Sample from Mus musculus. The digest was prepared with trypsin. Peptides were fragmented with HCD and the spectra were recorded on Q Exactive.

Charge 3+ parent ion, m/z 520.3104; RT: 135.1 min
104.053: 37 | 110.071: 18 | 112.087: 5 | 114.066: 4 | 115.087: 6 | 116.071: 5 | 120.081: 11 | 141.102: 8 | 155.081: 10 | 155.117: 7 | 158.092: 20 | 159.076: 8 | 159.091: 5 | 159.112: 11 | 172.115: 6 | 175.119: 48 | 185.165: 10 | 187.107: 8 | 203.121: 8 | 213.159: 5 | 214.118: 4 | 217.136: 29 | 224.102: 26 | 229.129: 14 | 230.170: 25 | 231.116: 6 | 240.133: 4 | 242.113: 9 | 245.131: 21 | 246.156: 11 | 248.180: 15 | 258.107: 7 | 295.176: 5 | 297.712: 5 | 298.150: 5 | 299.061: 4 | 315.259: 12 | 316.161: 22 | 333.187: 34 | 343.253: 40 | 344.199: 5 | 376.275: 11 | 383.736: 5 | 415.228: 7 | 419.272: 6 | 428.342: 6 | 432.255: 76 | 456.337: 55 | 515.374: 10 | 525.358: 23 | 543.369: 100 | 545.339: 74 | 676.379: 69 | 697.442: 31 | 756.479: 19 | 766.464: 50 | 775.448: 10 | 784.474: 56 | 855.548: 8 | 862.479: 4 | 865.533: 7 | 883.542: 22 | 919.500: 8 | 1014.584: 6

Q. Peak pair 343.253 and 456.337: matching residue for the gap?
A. Gap: 113.084 | Match: leucine or isoleucine (L/I) | Residue mass: 113.084

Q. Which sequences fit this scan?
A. [TMT6plex]-LLSPGSVMLVSAR
How sure: secure, 99%

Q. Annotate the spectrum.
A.
ion	m/z
y1	175.119
y2	246.156
y3	333.187
y4	432.255
y5	545.339
y6	676.379
y7	775.448
y8	862.479
y9	919.500
b1	343.253
b2	456.337
b3	543.369
b5	697.442
b6	784.474
b7	883.542
b8	1014.584
y1-NH3	158.092
y2-NH3	229.129
y3-NH3	316.161
y4-NH3	415.228
b3-H2O	525.358
b6-H2O	766.464
b7-H2O	865.533
a1	315.259
a2	428.342
a3	515.374
a6	756.479
a7	855.548
int. PG	155.081
int. SA	159.076
int. SV-CO	159.112
int. LV-CO	185.165
int. SV	187.107
int. VM-CO	203.121
int. LV	213.159
int. ML-CO	217.136
int. SPG-H2O	224.102
int. VM	231.116
int. SPG	242.113
int. ML	245.131
int. VML	344.199
Imm-M	104.053
Imm-R-NH3	112.087
tag ion	230.170